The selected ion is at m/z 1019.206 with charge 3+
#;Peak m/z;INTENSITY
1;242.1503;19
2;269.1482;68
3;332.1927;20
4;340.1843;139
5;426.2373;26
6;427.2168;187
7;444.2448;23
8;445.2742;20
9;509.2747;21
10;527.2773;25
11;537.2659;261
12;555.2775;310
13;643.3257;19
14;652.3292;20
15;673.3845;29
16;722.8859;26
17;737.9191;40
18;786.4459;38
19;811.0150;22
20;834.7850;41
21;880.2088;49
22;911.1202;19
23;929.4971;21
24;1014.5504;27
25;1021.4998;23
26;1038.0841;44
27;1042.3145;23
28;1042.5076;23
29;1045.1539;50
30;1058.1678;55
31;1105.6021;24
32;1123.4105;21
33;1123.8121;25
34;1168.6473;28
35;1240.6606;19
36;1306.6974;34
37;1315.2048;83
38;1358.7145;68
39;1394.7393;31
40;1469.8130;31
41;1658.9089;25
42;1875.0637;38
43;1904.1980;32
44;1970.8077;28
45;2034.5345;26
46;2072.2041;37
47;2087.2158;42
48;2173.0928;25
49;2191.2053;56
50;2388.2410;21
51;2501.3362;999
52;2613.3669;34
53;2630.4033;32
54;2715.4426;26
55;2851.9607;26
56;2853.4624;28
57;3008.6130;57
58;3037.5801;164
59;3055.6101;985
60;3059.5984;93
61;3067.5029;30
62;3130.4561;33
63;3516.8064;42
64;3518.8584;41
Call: [Delta:H(2)C(2)]-ELASQPDVDGFLVGGASLKPEFVDIINAK
ID confidence: possible, 40%
Assignments: y24 2501.3362, parent 3055.6101, b5 555.2775, b5-H2O 537.2659, b4 427.2168, b3 340.1843, y25++ 1315.2048, y26++ 1358.7145, b2 269.1482, y20++ 1038.0841, y25-NH3++ 1306.6974, y6 673.3845, y16 1658.9089, b6 652.3292, y4 445.2742, y3 332.1927

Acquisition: Source species: Homo sapiens. Proteins were digested with trypsin. The data come from timsTOF Pro. Fragment peaks have been charge-reduced to 1+ wherever their charge could be determined.